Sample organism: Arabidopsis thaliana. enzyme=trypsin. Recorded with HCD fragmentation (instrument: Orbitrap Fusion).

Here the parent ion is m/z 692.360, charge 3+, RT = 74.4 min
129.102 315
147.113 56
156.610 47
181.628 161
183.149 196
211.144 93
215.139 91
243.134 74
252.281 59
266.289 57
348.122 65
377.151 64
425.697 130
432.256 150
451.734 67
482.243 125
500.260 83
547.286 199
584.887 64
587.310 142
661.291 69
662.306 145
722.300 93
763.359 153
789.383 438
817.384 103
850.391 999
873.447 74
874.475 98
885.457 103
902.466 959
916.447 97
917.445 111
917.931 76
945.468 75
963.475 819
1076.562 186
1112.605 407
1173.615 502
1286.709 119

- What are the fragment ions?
  147.11 y1 +K
432.26 y3 +RE
547.29 y4 +D
662.31 y5 +D
763.36 y6 +T
850.39 y7 +S
425.70 y7²⁺
963.48 y8 +I
482.24 y8²⁺
1076.56 y9 +I
1173.62 y10 +P
587.31 y10²⁺
1286.71 y11 +L
917.45 y16²⁺
789.38 b7
902.47 b8 +L
451.73 b8²⁺
500.26 b9²⁺ +P
1112.61 b10 +I
129.10 y1-H2O
945.47 y8-H2O
874.48 a8
183.15 int LP-CO
211.14 int LP
348.12 int TMD

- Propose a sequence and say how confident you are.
  KLAETMDLPIISTDDREK (confidence 99%)

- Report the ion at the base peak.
  The ion y7 gives the peak at m/z 850.391; it corresponds to the last 7 residues (STDDREK), charge 1+.

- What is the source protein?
  Importin N-terminal domain-containing protein (AXX17_At3g08530, A0A178VBV4), residues 557 to 574; number of other genes with the same peptide: 9.

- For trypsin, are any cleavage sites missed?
  The sequence shows 2: after K1 and R16.